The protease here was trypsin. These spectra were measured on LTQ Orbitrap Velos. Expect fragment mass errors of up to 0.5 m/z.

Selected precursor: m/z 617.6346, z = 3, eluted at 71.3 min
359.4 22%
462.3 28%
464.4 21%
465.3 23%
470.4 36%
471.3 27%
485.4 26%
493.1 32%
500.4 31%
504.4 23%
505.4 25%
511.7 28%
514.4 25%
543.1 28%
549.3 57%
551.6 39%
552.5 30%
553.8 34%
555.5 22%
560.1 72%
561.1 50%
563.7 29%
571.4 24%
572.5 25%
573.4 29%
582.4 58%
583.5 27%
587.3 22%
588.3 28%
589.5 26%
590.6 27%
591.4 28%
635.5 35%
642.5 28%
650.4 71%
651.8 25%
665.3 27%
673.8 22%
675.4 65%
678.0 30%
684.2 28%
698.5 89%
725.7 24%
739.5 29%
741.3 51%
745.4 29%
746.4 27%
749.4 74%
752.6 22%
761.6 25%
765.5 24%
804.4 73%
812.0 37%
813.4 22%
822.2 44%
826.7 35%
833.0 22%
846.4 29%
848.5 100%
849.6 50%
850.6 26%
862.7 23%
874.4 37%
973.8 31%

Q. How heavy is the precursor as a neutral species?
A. 1849.882 Da = 3 × (m/z − 1.00728).

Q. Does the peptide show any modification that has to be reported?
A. The answer is no.

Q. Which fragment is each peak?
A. 462.3 -> y4; 549.3 -> y5; 650.4 -> y6; 749.4 -> y7; 862.7 -> y8; 505.4 -> y9^2; 553.8 -> y10^2; 635.5 -> y11^2; 812.0 -> y15^2; 582.4 -> b6; 745.4 -> b7; 583.5 -> b6+i

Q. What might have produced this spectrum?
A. EVPAGQYPFIVTSDDGR
Confidence: 99%

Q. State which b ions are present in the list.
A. b6 and b7.

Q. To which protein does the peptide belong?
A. 5'-nucleotidase ecto (NT5E, A0AC11AXC4), residues 257 to 273.

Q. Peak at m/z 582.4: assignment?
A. The signal at m/z 582.4 is annotated b6: the first 6 residues (EVPAGQ), charge 1+.

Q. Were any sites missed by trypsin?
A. None.